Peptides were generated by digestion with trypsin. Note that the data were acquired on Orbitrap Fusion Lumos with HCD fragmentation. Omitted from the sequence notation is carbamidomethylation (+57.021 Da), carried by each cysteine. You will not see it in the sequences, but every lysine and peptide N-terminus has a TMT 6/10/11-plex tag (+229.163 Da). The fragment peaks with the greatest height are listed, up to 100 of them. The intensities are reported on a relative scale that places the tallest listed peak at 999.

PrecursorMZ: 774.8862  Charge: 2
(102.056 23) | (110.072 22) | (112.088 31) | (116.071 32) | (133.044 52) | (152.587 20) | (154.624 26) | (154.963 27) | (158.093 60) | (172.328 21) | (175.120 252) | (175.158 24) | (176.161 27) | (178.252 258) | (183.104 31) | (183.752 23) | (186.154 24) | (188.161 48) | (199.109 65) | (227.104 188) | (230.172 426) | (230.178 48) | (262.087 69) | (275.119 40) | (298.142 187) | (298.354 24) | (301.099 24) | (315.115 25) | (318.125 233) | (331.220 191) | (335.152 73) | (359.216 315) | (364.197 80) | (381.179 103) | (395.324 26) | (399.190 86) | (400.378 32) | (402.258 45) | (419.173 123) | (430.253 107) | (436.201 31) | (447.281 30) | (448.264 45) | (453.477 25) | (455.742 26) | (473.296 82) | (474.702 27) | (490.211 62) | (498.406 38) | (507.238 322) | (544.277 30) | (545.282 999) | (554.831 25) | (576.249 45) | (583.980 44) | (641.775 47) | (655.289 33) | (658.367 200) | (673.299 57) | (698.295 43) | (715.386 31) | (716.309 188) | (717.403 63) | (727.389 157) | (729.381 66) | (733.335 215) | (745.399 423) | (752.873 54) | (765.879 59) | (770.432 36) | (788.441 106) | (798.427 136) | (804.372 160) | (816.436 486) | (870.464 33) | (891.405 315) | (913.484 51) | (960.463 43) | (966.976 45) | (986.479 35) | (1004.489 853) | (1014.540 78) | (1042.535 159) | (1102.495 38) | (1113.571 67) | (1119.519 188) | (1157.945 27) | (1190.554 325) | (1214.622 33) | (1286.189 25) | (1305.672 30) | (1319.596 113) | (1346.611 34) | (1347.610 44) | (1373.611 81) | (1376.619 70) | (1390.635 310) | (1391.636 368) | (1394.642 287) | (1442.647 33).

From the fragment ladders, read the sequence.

Precursor neutral mass is 1547.758 Da (m/z 774.8862, charge state 2+).

y fragments, read from the C-terminus, starting with one water and one proton (19.018):
y1 175.120: +156.102 = R
y2 335.152: +160.032 = C(+57.02)
y3 436.201: +101.049 = T
y4 507.238: +71.037 = A
y6 733.335: +226.097 = a gap consistent with E + P
y7 804.372: +71.037 = A
y8 891.405: +87.033 = S
y9 1004.489: +113.084 = L/I
y10 1119.519: +115.030 = D
y11 1190.554: +71.035 = A
Last y -> MH+ (whole peptide): 358.21 = E with the terminal +229.16

For the b series, read from the N-terminus and start from a proton (1.007):
b1 359.216: +358.209 = E with the terminal +229.16
b2 430.253: +71.037 = A
b3 545.282: +115.029 = D
b4 658.367: +113.085 = L/I
b5 745.399: +87.032 = S
b6 816.436: +71.037 = A
b7 913.484: +97.048 = P
b8 1042.535: +129.051 = E
b9 1113.571: +71.036 = A
b10 1214.622: +101.051 = T
Between the last b ion and the whole peptide (MH+ - H2O): 316.13 = a gap consistent with C(+57.02) + R

Peptide: EADISAPEATCR | calculated mass: 1547.745 Da. These steps cannot tell L from I.

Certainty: near certain, 99%
Fragment assignments:
| m/z | ion |
|---|---|
| 102.06 | imm(E) |
| 112.09 | imm(R-NH3) |
| 133.04 | imm(C(cam)) |
| 158.09 | y1-NH3 |
| 175.12 | y1 |
| 199.11 | internal PE-CO |
| 227.10 | internal PE |
| 230.17 | tag ion |
| 262.09 | internal TC |
| 298.14 | internal APE |
| 318.13 | y2-NH3 |
| 331.22 | a1 |
| 335.15 | y2 |
| 359.22 | b1 |
| 399.19 | internal PEAT |
| 402.26 | a2 |
| 419.17 | y3-NH3 |
| 430.25 | b2 |
| 436.20 | y3 |
| 490.21 | y4-NH3 |
| 507.24 | y4 |
| 545.28 | b3 |
| 658.37 | b4 |
| 716.31 | y6-NH3 |
| 717.40 | a5 |
| 727.39 | b5-H2O |
| 733.34 | y6 |
| 745.40 | b5 |
| 765.88 | precursor-H2O^2 |
| 788.44 | a6 |
| 798.43 | b6-H2O |
| 804.37 | y7 |
| 816.44 | b6 |
| 891.41 | y8 |
| 913.48 | b7 |
| 986.48 | y9-H2O |
| 1004.49 | y9 |
| 1014.54 | a8 |
| 1042.54 | b8 |
| 1102.50 | y10-NH3 |
| 1113.57 | b9 |
| 1119.52 | y10 |
| 1190.55 | y11 |
| 1214.62 | b10 |